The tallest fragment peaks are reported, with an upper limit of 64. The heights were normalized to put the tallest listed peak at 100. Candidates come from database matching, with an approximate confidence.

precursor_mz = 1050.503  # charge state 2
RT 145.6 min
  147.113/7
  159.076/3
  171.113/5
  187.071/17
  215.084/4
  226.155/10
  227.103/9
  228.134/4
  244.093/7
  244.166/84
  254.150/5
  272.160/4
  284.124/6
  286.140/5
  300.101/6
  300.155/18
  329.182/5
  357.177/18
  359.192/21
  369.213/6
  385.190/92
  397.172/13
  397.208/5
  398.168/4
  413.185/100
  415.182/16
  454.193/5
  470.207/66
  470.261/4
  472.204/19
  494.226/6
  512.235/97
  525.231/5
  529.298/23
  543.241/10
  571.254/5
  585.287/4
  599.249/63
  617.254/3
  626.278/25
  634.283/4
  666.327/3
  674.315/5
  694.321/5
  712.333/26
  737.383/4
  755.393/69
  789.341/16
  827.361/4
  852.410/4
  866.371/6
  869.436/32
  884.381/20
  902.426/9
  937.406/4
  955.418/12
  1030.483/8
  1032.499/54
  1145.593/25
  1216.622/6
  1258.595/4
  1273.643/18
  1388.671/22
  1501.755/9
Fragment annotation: y1 = 147.11, internal-GE-CO = 159.08, internal-GI = 171.11, internal-GE = 187.07, a2 = 215.08, y2-H2O = 226.16, internal-PE = 227.10, internal-GIG = 228.13, internal-DGA = 244.09, y2 = 244.17, internal-PEG = 284.12, internal-IDG = 286.14, b3 = 300.10, internal-IGE = 300.16, internal-GIGE = 357.18, y3 = 359.19, a4 = 385.19, internal-PEGI = 397.21, internal-NPEG = 398.17, b4 = 413.19, internal-GEID = 415.18, b5 = 470.21, internal-PEGID = 512.24, y5 = 529.30, a6 = 571.25, b6 = 599.25, b7-H2O = 694.32, b7 = 712.33, y7-H2O = 737.38, y7 = 755.39, b8 = 827.36, y8-NH3 = 852.41, b9-H2O = 866.37, y8 = 869.44, b9 = 884.38, b10-H2O = 937.41, b10 = 955.42, y9 = 1032.50, y10 = 1145.59, y11 = 1216.62, y12 = 1273.64, y13 = 1388.67, y14 = 1501.76
Suggested sequence: C[Pyro-carbamidomethyl]VGIGEIDGAIYNPEGIDPK - 70% / other - 30%

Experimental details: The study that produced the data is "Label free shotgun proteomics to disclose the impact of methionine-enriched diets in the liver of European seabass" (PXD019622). Species sampled: Dicentrarchus labrax. Recorded for this sample: material: liver; time: 85 days of feeding. The protease here was trypsin. MS instrument: Q Exactive.